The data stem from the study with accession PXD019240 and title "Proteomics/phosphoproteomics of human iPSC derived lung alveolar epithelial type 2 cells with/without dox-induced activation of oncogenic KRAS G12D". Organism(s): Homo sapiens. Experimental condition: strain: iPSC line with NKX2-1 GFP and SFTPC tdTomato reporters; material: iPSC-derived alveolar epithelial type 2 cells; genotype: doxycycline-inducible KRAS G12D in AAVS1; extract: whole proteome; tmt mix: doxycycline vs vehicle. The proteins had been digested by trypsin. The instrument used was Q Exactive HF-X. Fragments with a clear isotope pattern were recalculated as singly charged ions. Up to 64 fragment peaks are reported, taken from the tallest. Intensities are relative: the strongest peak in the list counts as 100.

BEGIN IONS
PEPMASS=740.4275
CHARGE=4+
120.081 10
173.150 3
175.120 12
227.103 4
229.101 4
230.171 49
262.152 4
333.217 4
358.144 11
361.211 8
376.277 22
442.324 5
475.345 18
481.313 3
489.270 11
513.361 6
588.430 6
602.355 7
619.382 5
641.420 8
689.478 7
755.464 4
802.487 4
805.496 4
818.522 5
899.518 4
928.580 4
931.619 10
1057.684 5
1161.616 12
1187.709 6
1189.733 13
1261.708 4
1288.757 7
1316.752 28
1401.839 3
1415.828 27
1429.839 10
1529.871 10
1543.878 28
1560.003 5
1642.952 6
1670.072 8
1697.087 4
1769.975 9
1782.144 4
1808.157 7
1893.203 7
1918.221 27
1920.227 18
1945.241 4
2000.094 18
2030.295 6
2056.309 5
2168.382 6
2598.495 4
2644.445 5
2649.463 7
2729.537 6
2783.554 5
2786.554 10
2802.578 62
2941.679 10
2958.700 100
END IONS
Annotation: y1 175.120, y2 262.152, y8 1189.733, y10 1415.828, y11 1529.871, y12 1642.952, y15 2000.094, y18 2598.495, b1 361.211, b2 489.270, b3 602.355, b6 1187.709, b7 1316.752, b8 1429.839, b9 1543.878, b11 1769.975, y6-NH3 928.580, a1 333.217, a7 1288.757, a8 1401.839, precursor 2958.700, int PME 358.144, intact tag 230.171
Shortlist: {"(tmt)-MQLK(tmt)PMEINPEMLNK(tmt)VLSR": "secure"}
Chemical formula: C122[13C]12H231N30[15N]3O34S3; Calculated mass: 2957.6837 Da; Mass error: -0.9 ppm; Share of listed intensity explained: 51%; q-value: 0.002; Organism: Homo sapiens; Measured neutral mass: 2957.681 Da